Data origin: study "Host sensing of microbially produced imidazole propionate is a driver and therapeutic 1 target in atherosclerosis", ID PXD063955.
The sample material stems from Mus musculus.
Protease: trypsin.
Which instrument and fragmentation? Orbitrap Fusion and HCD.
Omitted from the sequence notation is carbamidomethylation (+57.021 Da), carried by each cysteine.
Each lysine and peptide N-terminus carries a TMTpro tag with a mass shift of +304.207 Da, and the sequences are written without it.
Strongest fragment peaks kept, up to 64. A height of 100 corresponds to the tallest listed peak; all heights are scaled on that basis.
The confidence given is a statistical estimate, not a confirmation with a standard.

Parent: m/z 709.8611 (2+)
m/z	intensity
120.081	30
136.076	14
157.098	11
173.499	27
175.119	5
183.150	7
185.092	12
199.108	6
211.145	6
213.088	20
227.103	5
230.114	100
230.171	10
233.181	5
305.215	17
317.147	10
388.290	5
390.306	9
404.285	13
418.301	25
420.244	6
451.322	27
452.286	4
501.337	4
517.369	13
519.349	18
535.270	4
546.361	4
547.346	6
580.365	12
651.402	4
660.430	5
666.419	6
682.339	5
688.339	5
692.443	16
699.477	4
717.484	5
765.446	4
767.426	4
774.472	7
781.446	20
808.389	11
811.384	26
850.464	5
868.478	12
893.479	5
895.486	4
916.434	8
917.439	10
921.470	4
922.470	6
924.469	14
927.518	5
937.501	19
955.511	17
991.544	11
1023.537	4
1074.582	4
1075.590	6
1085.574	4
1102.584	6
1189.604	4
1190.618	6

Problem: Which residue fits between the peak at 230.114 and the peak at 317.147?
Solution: With a residue mass of 87.032, serine (S) matches the gap of 87.033.

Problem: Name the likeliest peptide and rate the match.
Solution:
- LTFDSSFSPN | high, 99%

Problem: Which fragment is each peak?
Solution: imm(F) at 120.08, int. SP-CO at 157.10, int. SP at 185.09, y2-NH3 at 213.09, y2 at 230.11, whole tag at 305.22, y3 at 317.15, a1 at 390.31, b1 at 418.30, b2-H2O at 501.34, b2 at 519.35, b3 at 666.42, b4 at 781.45, b5-H2O at 850.46, b5 at 868.48, a6 at 927.52, b6-H2O at 937.50, b6 at 955.51, a7 at 1074.58, b7 at 1102.58, b8 at 1189.60

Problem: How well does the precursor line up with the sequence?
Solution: Calculated m/z 709.8598 implies an error of +1.9 ppm.

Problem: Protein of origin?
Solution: Non-selective voltage-gated ion channel VDAC1 (Vdac1, Q60932), residues 110 to 119.

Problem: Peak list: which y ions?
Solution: y2 and y3.

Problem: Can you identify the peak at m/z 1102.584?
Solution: The peak at m/z 1102.584 is the ion b7, which here means the first 7 residues (LTFDSSF), charge 1+.